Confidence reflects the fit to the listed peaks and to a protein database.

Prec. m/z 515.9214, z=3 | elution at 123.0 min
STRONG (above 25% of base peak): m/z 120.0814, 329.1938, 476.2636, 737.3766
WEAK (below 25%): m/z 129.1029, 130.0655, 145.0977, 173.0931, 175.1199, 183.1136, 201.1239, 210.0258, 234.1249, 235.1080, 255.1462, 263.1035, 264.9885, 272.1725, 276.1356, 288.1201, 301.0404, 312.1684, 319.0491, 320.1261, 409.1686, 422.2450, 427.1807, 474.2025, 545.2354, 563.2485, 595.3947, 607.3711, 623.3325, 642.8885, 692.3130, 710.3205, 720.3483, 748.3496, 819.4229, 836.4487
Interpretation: TADFGAFVNFFGPR [0.99]
Theoretical neutral mass: 1544.7412 Da
Share of listed intensity explained: 75%
Bonds covered: 10 of 13
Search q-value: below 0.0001
Marked peaks:
imm(F): 120.0814
a2: 145.0977
b2: 173.0931
y1: 175.1199
internal DF-28: 235.1080
y2-17: 255.1462
internal DF: 263.1035
y2: 272.1725
internal FGA: 276.1356
b3: 288.1201
y5(2+): 312.1684
internal DFG: 320.1261
y3: 329.1938
b5-18: 474.2025
y4: 476.2636
b6-18: 545.2354
b6: 563.2485
y5: 623.3325
b7-18: 692.3130
b7: 710.3205
y6-17: 720.3483
y6: 737.3766
y7-17: 819.4229
y7: 836.4487

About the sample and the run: The protease here was trypsin. Measurements were performed with Q Exactive as the instrument.